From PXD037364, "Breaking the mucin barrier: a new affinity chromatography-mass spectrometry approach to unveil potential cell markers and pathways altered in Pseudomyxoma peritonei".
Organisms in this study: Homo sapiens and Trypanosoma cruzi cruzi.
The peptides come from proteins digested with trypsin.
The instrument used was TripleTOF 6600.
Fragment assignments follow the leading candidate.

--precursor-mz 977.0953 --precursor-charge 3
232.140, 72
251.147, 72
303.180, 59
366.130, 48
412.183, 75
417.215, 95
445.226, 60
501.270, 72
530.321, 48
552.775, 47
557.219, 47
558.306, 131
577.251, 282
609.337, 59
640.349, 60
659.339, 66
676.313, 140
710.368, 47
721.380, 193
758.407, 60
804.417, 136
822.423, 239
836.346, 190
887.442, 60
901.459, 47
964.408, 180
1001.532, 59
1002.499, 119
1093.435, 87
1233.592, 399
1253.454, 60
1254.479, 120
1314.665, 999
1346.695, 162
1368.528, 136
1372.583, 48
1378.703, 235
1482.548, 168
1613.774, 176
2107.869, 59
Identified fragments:
232.14 → y2
251.15 → b2
303.18 → y3
412.18 → internal PGQE
417.22 → y4
445.23 → b4
530.32 → a5
552.78 → b10²⁺
558.31 → b5
577.25 → y5
676.31 → y6
721.38 → b6
804.42 → b7-H2O
822.42 → b7
836.35 → y7
901.46 → b8-H2O
964.41 → y8
1093.44 → y9
1233.59 → b11
1346.70 → b12
1368.53 → y11
1482.55 → y12
2107.87 → y18
Peptide call: LHGHLYTPGQEITNDC(+57.02)EQC(+57.02)VC(+57.02)NAGR
Confidence: 0.99
PTMs: carbamidomethylation on C16, carbamidomethylation on C19 and carbamidomethylation on C21
Calculated mass: 2928.2701 Da
Error: -2.1 ppm
Intensity explained: 57%
Backbone bonds with an ion: 18 of 24
Neutral mass: 2928.264 Da